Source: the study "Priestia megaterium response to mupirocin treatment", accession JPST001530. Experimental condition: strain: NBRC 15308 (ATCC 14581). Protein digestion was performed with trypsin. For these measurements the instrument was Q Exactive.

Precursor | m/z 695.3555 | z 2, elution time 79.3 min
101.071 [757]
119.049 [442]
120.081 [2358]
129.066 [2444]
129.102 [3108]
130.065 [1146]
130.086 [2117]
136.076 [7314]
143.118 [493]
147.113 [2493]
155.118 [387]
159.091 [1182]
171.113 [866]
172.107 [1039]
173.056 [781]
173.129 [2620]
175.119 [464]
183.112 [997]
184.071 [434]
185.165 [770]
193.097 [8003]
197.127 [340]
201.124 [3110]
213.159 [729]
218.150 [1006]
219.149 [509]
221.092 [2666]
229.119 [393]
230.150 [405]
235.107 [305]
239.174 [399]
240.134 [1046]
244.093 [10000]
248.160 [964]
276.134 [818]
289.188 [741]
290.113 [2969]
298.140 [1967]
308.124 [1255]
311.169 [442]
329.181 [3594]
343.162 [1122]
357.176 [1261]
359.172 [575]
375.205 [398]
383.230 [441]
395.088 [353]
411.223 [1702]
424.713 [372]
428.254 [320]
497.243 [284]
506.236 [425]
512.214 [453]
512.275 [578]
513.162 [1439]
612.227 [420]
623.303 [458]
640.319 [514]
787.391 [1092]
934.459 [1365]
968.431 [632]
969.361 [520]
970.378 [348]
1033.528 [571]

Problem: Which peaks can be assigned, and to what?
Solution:
a2: 101.071
imm F: 120.081
b2: 129.066
y1-H2O: 129.102
y1-NH3: 130.086
imm Y: 136.076
y1: 147.113
internal GD: 173.056
internal IV-CO: 185.165
internal DI-CO: 201.124
internal IV: 213.159
internal DI: 229.119
y2-H2O: 230.150
b3: 244.093
y2: 248.160
internal FQ: 276.134
a4: 329.181
b4: 357.176
y3: 411.223
y4: 512.275
y5-NH3: 623.303
y6: 787.391
y7: 934.459
y8: 1033.528

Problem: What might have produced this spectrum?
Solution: AGDIVFFQTYTK
Probability: 99%

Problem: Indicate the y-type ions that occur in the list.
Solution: y1, y2, y3, y4, y6, y7 and y8.

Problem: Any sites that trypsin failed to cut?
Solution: Count: 0.

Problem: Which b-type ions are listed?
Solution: b2, b3 and b4.

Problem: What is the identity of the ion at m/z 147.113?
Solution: m/z 147.113 is assigned as y1, that is, the last residue (K), charge 1+.